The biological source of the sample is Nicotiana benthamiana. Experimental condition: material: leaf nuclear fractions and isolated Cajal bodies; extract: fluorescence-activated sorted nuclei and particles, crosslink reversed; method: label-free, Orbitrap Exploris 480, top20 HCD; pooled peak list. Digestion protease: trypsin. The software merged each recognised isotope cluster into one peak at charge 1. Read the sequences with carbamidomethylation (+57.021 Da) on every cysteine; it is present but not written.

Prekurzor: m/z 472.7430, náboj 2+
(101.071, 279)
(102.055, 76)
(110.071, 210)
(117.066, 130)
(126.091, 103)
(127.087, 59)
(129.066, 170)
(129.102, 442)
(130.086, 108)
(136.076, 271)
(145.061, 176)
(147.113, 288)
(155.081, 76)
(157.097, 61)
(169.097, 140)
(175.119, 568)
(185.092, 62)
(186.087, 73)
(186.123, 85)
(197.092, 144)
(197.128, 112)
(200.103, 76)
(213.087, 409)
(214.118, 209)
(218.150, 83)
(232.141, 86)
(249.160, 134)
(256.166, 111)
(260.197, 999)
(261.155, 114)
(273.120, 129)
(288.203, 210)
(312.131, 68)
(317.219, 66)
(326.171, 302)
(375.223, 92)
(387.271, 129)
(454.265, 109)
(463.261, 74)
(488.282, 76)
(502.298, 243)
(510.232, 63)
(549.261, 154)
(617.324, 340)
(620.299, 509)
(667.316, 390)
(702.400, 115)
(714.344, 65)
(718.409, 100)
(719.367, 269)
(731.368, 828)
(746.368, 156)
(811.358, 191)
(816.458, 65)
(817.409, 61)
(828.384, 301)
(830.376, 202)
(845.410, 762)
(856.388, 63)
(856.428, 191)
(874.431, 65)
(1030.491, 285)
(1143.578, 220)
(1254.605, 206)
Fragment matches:
- 175.119: y1
- 186.123: a2
- 197.092: b2-17
- 214.118: b2
- 288.203: y2
- 387.271: y3
- 502.298: y4
- 617.324: y5
- 714.344: y6-17
- 731.368: y6
- 828.384: y7-17
- 845.410: y7
Best match: VNNDDVIR (0.99)
Modified residues: none
Monoisotopic mass: 943.4723 Da
Mass error: -0.9 ppm
Backbone bonds with an ion: 7 of 7
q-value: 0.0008
Source protein: Protein EMSY-LIKE 3-like isoform X1 (LOC107769540, A0AC58TY39)
Measured neutral mass: 943.471 Da
Order taken from the database: none